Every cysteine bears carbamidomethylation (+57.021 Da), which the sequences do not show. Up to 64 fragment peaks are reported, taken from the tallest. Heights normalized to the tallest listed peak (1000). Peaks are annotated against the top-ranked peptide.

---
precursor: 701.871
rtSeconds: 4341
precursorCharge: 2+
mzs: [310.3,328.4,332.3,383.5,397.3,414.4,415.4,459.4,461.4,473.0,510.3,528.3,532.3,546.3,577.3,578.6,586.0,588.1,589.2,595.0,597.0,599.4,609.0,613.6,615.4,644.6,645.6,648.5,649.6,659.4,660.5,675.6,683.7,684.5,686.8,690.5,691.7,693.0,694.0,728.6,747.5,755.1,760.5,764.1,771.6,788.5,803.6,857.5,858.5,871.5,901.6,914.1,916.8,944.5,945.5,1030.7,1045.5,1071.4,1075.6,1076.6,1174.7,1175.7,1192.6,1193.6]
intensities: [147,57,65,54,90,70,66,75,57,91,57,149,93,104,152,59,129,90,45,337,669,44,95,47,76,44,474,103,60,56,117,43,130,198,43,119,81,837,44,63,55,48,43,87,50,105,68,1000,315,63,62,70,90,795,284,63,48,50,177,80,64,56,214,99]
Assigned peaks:
659.4,y6
760.5,y7
857.5,y8
944.5,y9
473.0,y9++
1075.6,y10
595.0,y11++
645.6,y12++
459.4,b4
546.3,b5
586.0,y11-H2O++
310.3,b3-H2O
528.3,b5-H2O
615.4,a6
901.6,a9
693.0,parent-H2O++
858.5,y8 isotope
945.5,y9 isotope
1076.6,y10 isotope
Peptide: LTLMSPTGQEVAR
Confidence: 99%
Monoisotopic mass: 1401.7286 Da
Backbone bonds with an ion: 7 of 12
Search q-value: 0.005

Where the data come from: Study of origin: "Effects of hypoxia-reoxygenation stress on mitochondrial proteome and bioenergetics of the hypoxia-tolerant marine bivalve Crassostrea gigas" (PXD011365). Species: Magallana gigas. Conditions of this sample: material: gill mitochondria; extract: phosphoprotein-enriched mitochondrial proteins. The protease used was trypsin. These are CID spectra. Low-resolution MS/MS; allow 0.5 m/z on fragment masses.